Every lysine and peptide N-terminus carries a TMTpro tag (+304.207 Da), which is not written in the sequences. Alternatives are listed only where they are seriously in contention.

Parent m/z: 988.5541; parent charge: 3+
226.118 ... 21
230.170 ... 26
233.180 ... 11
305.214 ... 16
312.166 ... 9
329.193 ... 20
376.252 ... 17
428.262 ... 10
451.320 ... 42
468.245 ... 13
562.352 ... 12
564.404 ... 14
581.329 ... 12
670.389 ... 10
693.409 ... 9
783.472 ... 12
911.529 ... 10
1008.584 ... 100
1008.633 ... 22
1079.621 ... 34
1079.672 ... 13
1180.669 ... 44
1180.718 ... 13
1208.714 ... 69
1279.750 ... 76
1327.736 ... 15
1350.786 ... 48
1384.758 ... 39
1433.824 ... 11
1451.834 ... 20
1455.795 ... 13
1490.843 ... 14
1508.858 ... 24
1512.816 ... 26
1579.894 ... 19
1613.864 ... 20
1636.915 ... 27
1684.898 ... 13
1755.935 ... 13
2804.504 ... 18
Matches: {"AKAEAEAATGAGFTAPQIELVGPR": "50%", "AKAEAEAATGAGFTAPQLELVGPR": "50%"}
The sequence fits with Ile and with Leu.
Neutral mass: 2962.640 Da
Identified fragments under the best match: 329.193 y3 | 428.262 y4 | 670.389 y6 | 783.472 y7 | 911.529 y8 | 1008.584 y9 | 1079.621 y10 | 1180.669 y11 | 1327.736 y12 | 1384.758 y13 | 1455.795 y14 | 1512.816 y15 | 1613.864 y16 | 1684.898 y17 | 1755.935 y18 | 376.252 b1 | 1008.633 b4 | 1079.672 b5 | 1208.714 b6 | 1279.750 b7 | 1350.786 b8 | 1451.834 b9 | 1508.858 b10 | 1579.894 b11 | 1636.915 b12 | 312.166 y3-NH3 | 1433.824 b9-H2O | 1490.843 b10-H2O | 1180.718 a6 | 226.118 internal-PQ | 468.245 internal-PQIE | 581.329 internal-PQIEL | 305.214 whole tag

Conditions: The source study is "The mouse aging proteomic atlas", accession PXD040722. The origin of the sample is Mus musculus. Experimental condition: strain: C57BL/6J; genotype: wild type; mixed in run: ages 6, 15, 24 and 30 months. The digest was prepared with trypsin. The instrument used was Orbitrap Fusion Lumos.